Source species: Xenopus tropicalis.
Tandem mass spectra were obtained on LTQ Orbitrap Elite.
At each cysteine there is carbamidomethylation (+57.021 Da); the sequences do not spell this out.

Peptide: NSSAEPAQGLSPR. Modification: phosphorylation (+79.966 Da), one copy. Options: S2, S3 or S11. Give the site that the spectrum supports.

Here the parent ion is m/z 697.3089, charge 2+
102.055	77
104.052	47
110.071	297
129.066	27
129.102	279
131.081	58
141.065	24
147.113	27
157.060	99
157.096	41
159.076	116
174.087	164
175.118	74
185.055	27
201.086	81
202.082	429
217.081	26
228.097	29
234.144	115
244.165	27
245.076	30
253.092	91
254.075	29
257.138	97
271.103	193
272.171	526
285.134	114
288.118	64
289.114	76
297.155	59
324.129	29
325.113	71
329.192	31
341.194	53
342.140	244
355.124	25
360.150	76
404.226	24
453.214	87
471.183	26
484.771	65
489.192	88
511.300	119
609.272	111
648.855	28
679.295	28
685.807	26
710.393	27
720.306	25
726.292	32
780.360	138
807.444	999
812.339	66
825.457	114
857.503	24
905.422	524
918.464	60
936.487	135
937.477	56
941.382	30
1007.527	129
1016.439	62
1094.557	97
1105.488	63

The modification is placed on S11, which gives NSSAEPAQGLS(+79.97)PR. The assignment to S11 agrees with b5 at 489.192, y5 at 609.272 and y8 at 905.422, while the assignment to S3 does not. ion(s): b2 at 202.082, y5 at 609.272 and y8 at 905.422 | fits: S11 | does not fit: S2.

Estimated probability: 99%
Peak labels: 102.055 (imm. E) | 131.081 (SA-CO internal) | 141.065 (SA-H2O internal) | 159.076 (SA internal) | 174.087 (a2) | 175.118 (y1) | 185.055 (b2-NH3) | 201.086 (AE internal) | 202.082 (b2) | 271.103 (b3-H2O) | 272.171 (y2) | 288.118 (SAE internal) | 289.114 (b3) | 297.155 (PAQ internal) | 341.194 (y3-H3PO4) | 342.140 (b4-H2O) | 360.150 (b4) | 404.226 (y8-H3PO4^2) | 453.214 (y8^2) | 471.183 (b5-H2O) | 489.192 (b5) | 511.300 (y5-H3PO4) | 609.272 (y5) | 710.393 (y7-H3PO4) | 720.306 (y6-NH3) | 807.444 (y8-H3PO4) | 905.422 (y8) | 936.487 (y9-H3PO4) | 937.477 (y9-H3PO4 isotope) | 1007.527 (y10-H3PO4) | 1094.557 (y11-H3PO4)